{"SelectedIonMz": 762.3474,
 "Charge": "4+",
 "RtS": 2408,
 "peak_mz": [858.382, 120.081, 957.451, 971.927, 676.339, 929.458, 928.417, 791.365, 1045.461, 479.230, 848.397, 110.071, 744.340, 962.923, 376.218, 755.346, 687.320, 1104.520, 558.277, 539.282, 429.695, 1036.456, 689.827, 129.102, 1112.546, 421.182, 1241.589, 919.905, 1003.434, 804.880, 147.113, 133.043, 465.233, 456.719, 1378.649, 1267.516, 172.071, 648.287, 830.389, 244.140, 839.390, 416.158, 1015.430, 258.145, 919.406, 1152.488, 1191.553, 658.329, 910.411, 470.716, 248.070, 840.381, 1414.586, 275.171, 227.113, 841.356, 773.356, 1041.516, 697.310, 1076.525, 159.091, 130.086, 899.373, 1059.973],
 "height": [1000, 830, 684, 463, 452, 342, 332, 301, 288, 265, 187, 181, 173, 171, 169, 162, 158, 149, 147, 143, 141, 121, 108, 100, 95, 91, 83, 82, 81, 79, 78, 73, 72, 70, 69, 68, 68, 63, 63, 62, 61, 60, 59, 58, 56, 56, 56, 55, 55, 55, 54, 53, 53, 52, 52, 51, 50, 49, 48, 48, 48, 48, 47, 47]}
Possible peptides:
1. SRWQEGNVFSC[Carbamidomethyl]SVMHEALHN[Deamidated]HYTQK, 99%
Monoisotopic mass: 3045.3610 Da | Explained intensity: 96% | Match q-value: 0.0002 | Protein match: Immunoglobulin heavy constant gamma 4 (IGHG4, P01861) | Position in protein: 295-319 | Species: Homo sapiens | Neutral mass: 3045.360 Da | Residues whose order the peaks leave open: S1-R2, W3-Q4
Fragment matches: 147.113 y1+; 275.171 y2+; 376.218 y3+; 539.282 y4+; 676.339 y5+; 791.365 y6+; 928.417 y7+; 1041.516 y8+; 1112.546 y9+; 1241.589 y10+; 1378.649 y11+; 689.827 y11++; 755.346 y12++; 804.880 y13++; 848.397 y14++; 971.927 y16++; 648.287 y16+++; 1045.461 y17++; 697.310 y17+++; 244.140 b2+; 558.277 b4+; 687.320 b5+; 744.340 b6+; 858.382 b7+; 429.695 b7++; 957.451 b8+; 479.230 b8++; 1104.520 b9+; 1191.553 b10+; 1003.434 b17++; 1059.973 b18++; 129.102 y1-H2O+; 130.086 y1-NH3+; 258.145 y2-NH3+; 658.329 y5-H2O+; 773.356 y6-H2O+; 910.411 y7-H2O+; 839.390 y14-H2O++; 919.406 y15-H2O++; 919.905 y15-NH3++; 962.923 y16-H2O++; 1036.456 y17-H2O++; 227.113 b2-NH3+; 840.381 b7-H2O+; 841.356 b7-NH3+; 421.182 b7-NH3++; 470.716 b8-NH3++; 830.389 a7+; 929.458 a8+; 1076.525 a9+; 172.071 internal-GN; 248.070 internal-SC[Carbamidomethyl]; 416.158 internal-N[Deamidated]HY; 110.071 imm. H; 120.081 imm. F; 133.043 imm. C(cam); 159.091 imm. W

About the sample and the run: The sample derives from Homo sapiens. Recorded for this sample: material: right atrium biopsy; clinical group: mitral valve regurgitation; fraction: 12. Proteins were digested with trypsin. Tandem mass spectra were obtained on Q Exactive by means of HCD fragmentation.